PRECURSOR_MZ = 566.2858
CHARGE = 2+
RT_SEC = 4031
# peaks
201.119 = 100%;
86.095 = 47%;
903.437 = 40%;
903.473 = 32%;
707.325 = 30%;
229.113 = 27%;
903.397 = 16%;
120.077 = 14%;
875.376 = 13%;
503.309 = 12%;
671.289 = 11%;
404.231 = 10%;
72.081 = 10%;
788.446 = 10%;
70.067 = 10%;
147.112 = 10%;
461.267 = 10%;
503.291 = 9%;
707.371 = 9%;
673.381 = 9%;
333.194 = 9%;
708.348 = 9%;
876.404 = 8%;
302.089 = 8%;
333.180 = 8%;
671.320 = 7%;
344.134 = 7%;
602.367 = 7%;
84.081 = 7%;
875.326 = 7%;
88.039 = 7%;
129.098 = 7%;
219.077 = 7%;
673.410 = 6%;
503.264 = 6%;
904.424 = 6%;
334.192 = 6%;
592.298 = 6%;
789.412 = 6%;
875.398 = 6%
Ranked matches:
#1 DLDDAVVAWK (confident)
Modifications: none
Elemental formula: C51H78N12O17
Explained intensity: 53%
Backbone bonds with an ion: 8 of 9
Species: Limosilactobacillus reuteri
Order not shown by the fragments: D1-L2
Fragment ions:
mz,ion
72.081,Imm-V
84.081,Imm-K-NH3
86.095,Imm-L/I
88.039,a1
147.112,y1
201.119,a2
229.113,b2
333.194,y2
344.134,b3
404.231,y3
503.291,y4
602.367,y5
673.410,y6
788.446,y7
903.473,y8

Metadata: Recorded for this sample: organism: Lactobacillus reuteri; strain: ATCC 23272; material: cell pellet; time: 60 h growth; medium: MRS broth, anaerobic. Peptides were produced with trypsin as the protease. Spectra from TripleTOF 5600.